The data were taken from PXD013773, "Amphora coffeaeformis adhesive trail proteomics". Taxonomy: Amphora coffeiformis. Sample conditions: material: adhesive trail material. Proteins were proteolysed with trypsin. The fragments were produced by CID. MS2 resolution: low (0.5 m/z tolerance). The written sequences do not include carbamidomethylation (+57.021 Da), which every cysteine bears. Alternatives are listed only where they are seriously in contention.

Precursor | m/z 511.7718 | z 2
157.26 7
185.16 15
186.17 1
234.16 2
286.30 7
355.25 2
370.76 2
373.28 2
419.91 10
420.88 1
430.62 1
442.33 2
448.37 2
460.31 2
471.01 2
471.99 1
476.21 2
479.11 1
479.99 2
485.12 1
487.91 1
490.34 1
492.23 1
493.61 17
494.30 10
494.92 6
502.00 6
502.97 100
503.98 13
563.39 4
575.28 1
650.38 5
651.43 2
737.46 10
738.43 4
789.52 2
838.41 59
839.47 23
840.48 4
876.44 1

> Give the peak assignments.
y4	448.37
y5 +D	563.39
y6 +S	650.38
y7 +S	737.46
y8 +T	838.41
y8²⁺	419.91
b2 +AI	185.16
b3 +T	286.30
b5 +SS	460.31
a2	157.26
p-H2O²⁺	502.97
y6 M+1	651.43
y7 M+1	738.43
y8 M+1	839.47

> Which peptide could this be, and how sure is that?
AITSSDTLSK
ID confidence: confident

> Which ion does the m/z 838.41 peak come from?
Ion: y8. m/z: 838.41. Corresponds to the last 8 residues (TSSDTLSK), charge 1+.

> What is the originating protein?
VWFD domain-containing protein (A0A516EZ61), residues 109 to 118.

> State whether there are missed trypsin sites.
No missed sites.